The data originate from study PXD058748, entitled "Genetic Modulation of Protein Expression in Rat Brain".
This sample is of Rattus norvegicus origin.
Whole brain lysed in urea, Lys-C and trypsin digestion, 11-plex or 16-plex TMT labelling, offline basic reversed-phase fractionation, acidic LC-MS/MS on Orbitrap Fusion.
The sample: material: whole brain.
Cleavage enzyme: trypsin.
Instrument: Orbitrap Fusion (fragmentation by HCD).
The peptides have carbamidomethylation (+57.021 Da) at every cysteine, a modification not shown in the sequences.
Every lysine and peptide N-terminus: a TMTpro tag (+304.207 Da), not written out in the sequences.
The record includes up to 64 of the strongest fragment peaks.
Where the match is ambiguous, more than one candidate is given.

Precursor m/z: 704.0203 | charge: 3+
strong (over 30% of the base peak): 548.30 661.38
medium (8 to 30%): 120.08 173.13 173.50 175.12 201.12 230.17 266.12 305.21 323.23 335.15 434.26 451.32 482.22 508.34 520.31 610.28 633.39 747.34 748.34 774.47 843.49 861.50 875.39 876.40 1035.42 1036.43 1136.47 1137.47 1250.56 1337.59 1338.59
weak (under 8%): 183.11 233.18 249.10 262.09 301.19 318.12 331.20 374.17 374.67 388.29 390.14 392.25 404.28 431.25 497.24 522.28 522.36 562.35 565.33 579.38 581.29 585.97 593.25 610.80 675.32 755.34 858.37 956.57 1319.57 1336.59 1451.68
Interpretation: ENLLSLTCQHQFCR
Reliability: confident, 99%
PTMs: only the fixed ones | Calculated monoisotopic mass: 2109.0420 Da | Matched intensity: 65% | Backbone bonds with an ion: 13 of 13 | Source protein: E3 ubiquitin-protein ligase ARIH2 (Arih2, A0A8I6A0Y1) | Taxon: Rattus norvegicus | Neutral mass: 2109.039 Da
Peak annotations:
175.12 → y1
335.15 → y2
482.22 → y3
610.28 → y4
747.34 → y5
374.17 → y5 2+
875.39 → y6
1035.42 → y7
1136.47 → y8
1336.59 → y10
434.26 → b1
548.30 → b2
661.38 → b3
774.47 → b4
861.50 → b5
318.12 → y2-NH3
593.25 → y4-NH3
858.37 → y6-NH3
1319.57 → y10-NH3
843.49 → b5-H2O
956.57 → b6-H2O
520.31 → a2
633.39 → a3
173.13 → LS-CO internal
183.11 → LS-H2O internal
201.12 → LS internal
262.09 → TC internal
266.12 → QH internal
390.14 → TCQ internal
120.08 → imm. F
305.21 → whole tag
1036.43 → y7 M+1